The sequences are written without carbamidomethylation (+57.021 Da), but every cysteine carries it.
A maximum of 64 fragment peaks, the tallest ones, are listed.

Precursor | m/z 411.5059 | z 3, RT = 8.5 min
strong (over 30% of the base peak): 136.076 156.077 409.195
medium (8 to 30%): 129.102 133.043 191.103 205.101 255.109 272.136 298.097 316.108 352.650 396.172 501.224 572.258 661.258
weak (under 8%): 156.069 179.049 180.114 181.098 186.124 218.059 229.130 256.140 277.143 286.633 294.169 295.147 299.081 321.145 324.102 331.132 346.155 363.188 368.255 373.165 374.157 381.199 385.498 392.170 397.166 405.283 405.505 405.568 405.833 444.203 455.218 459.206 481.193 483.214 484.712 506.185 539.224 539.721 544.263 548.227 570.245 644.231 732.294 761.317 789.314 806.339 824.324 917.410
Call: DRHYCGKCH - 99%
PTMs: only the fixed ones
Molecular formula: C49H73N19O15S2
Calculated mass: 1231.4975 Da
Mass error: -1.3 ppm
Explained intensity: 76%
Backbone bonds with an ion: 8 of 8
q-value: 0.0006
Neutral mass: 1231.496 Da
Specificity: one end was not made by the enzyme
Peak assignments: 136.076 immonium Y; 409.195 b(3)+; 156.077 y(1)+; 272.136 b(2)+; 133.043 immonium C(cam); 501.224 y(4)+; 316.108 y(2)+; 255.109 b(2)-NH3+; 572.258 b(4)+; 661.258 y(5)+; 205.101 b(3)++; 298.097 y(2)-H2O+; 346.155 internal-CGK; 544.263 a(4)+; 186.124 internal-GK; 331.132 y(5)++; 506.185 internal-CGKC; 381.199 a(3)+; 392.170 b(3)-NH3+; 459.206 b(7)++; 789.314 b(6)+; 373.165 y(8)+++; 405.833 parent-NH3+++; 324.102 internal-YC; 294.169 internal-RH; 644.231 y(5)-NH3+; 481.193 y(7)++; 286.633 b(4)++; 405.505 parent-H2O+++; 761.317 a(6)+; 483.214 y(4)-H2O+; 444.203 y(3)+; 824.324 y(6)+; 917.410 b(7)+; 539.721 b(8)++ iso1; 539.224 b(8)++; 218.059 internal-CG; 732.294 b(5)+

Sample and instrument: The analysed material came from Trichoplusia ni. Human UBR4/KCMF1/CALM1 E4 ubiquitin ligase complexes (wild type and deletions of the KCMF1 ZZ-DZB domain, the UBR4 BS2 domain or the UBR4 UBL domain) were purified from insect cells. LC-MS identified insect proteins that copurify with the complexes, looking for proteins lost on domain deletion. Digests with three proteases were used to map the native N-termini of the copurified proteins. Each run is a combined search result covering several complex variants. Conditions of this sample: strain: High Five cells; material: purified recombinant human UBR4/KCMF1/CALM1 complex with copurified insect proteins; extract: HisTrap affinity and size-exclusion purification. Proteolytic enzyme: Asp-N. For these measurements the instrument was Orbitrap Exploris 480 and fragmentation was done by HCD.